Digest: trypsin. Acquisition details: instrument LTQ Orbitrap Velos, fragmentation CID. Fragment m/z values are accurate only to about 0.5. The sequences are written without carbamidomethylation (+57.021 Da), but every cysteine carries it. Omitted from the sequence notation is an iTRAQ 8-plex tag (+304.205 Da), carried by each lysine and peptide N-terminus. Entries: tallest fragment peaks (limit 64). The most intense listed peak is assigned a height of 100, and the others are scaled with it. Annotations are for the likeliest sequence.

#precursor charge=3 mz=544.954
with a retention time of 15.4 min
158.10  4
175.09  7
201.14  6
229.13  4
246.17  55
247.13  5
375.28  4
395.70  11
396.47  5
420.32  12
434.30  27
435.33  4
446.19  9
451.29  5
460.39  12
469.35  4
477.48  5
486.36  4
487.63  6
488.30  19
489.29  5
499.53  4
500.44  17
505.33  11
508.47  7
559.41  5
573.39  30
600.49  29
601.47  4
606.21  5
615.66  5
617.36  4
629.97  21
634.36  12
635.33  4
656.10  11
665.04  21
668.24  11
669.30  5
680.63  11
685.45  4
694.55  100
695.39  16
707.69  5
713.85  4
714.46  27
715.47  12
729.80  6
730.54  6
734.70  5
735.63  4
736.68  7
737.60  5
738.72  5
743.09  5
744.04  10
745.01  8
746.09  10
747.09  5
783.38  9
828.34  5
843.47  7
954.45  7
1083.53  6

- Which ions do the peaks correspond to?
  175.09 y1
246.17 y2
375.28 y3
488.30 y4
617.36 y5
714.46 y6
843.47 y7
500.44 y8²⁺
600.49 y10²⁺
434.30 b1
505.33 b2
634.36 b3
395.70 b4²⁺
460.39 b5²⁺
573.39 b7²⁺
629.97 b8²⁺
694.55 b9²⁺
158.10 y1-NH3
229.13 y2-NH3
451.29 b5-H2O²⁺
435.33 b1 M+1
489.29 y4 M+1
635.33 b3 M+1
715.47 y6 M+1

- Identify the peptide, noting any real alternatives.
  1. EAEREPELEAR - 0.99